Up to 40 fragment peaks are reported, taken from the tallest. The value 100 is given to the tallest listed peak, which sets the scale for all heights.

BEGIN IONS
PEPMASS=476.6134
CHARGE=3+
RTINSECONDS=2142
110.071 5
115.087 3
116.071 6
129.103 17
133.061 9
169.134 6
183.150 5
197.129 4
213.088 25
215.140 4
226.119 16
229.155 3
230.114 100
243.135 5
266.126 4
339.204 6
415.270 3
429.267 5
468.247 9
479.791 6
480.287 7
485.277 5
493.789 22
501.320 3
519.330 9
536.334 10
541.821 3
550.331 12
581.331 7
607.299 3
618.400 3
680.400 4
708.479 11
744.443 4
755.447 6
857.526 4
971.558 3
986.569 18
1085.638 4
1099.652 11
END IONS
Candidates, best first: {"KYKVPQLEIVPN": 0.99}
Molecular formula: C67H110N16O18; Precursor mass error: -0.0 ppm; Bond coverage: 7 of 11; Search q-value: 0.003; Protein: Alpha-S1-casein (CSN1S1, P02662); Protein positions: 118-129; Stretches of unproven order: K1-V4, P5-Q6
Fragment assignments: y1 = 133.06 | y2 = 230.11 | b4 = 519.33 | b6 = 744.44 | b7 = 857.53 | b7++ = 429.27 | b8 = 986.57 | b8++ = 493.79 | b9 = 1099.65 | b9++ = 550.33 | y2-NH3 = 213.09 | b4-H2O = 501.32 | b8-NH3++ = 485.28 | b9-NH3++ = 541.82 | int. VP-CO = 169.13 | int. VP = 197.13 | int. LE-CO = 215.14 | int. PQ = 226.12 | int. LE = 243.14 | int. PQL = 339.20 | int. PQLE = 468.25 | int. PQLEI = 581.33 | int. PQLEIV = 680.40

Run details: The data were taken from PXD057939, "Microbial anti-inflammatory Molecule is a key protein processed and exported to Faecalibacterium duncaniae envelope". The sample originates from Faecalibacterium duncaniae. Experimental condition: strain: A2-165; medium: BHIS-GAC (brain heart infusion, yeast extract, glucose, acetate, cysteine); material: culture supernatant; extract: Oasis HLB solid-phase extraction, 10 kDa filtrate (peptides); time: 25 h (late stationary phase). The spectra come from peptides that were not subjected to protease digestion. Instrument and fragmentation method: Orbitrap Fusion Lumos, HCD.